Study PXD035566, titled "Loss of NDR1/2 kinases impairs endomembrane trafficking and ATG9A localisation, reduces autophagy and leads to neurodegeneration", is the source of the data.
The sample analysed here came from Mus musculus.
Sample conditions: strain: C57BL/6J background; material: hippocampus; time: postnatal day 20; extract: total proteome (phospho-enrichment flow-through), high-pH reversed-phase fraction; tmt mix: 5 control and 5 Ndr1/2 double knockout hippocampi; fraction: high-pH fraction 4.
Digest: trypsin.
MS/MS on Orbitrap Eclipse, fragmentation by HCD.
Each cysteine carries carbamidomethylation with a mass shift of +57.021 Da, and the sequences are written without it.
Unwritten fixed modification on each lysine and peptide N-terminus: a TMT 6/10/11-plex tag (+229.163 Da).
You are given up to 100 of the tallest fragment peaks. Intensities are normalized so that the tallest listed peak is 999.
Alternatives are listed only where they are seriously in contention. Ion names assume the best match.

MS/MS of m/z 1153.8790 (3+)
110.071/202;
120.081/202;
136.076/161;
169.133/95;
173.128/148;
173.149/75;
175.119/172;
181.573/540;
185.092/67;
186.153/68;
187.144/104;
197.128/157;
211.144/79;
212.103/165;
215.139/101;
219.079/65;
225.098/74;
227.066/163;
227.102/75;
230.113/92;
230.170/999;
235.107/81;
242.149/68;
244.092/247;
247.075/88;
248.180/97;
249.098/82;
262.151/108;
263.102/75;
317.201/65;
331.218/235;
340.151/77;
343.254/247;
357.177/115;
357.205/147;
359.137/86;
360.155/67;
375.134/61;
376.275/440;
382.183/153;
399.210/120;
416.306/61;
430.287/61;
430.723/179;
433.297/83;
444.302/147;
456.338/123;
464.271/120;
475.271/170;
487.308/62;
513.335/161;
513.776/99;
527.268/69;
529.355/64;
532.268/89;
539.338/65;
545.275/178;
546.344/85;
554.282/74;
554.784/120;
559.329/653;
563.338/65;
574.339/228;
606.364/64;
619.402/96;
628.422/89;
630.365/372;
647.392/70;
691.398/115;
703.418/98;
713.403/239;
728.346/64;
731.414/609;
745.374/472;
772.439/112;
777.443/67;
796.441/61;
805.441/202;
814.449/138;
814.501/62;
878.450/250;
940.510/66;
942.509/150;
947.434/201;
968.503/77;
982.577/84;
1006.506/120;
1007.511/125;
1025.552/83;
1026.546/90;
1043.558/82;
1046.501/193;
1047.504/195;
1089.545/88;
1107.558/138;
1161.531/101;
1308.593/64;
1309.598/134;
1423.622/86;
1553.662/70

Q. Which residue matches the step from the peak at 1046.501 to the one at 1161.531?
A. Subtraction gives 115.030, which matches the residue mass of aspartate (D) (115.027).

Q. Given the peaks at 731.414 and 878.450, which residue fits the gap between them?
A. Measured gap 147.036 versus residue mass 147.035: a match to methionine (M) with oxidation.

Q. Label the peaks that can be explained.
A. 230.170 is whole tag; 559.329 is b3; 731.414 is b5; 745.374 is y6; 630.365 is b4; 878.450 is b6; 713.403 is b5-18; 331.218 is b1; 120.081 is imm(F); 110.071 is imm(H); 947.434 is y8; 1047.504 is y9 13C; 1046.501 is y9; 175.119 is y1; 382.183 is y3-17; 942.509 is b7-64; 444.302 is b2; 814.449 is b6-64; 1107.558 is b8; 1007.511 is b7 13C; 399.210 is y3; 1006.506 is b7; 357.177 is LQD internal; 262.151 is y2; 1161.531 is y10; 703.418 is a5; 1089.545 is b8-18; 1423.622 is y12; 1043.558 is b8-64; 527.268 is y4; 1308.593 is y11; 728.346 is y6-17; 375.134 is QDM internal; 416.306 is a2

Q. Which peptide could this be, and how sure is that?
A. TLDATM(ox)QTLQDMLTVEDFDVSDAFQHSR
Conf.: almost certain, 99%
Likely interfering peptide: SGTVPTPLVVGLGAACELAQQEMEYDHK (3+), giving 376.275 is y1; 475.271 is b3; 513.335 is y2; 574.339 is b4; 772.439 is b6; 982.577 is b8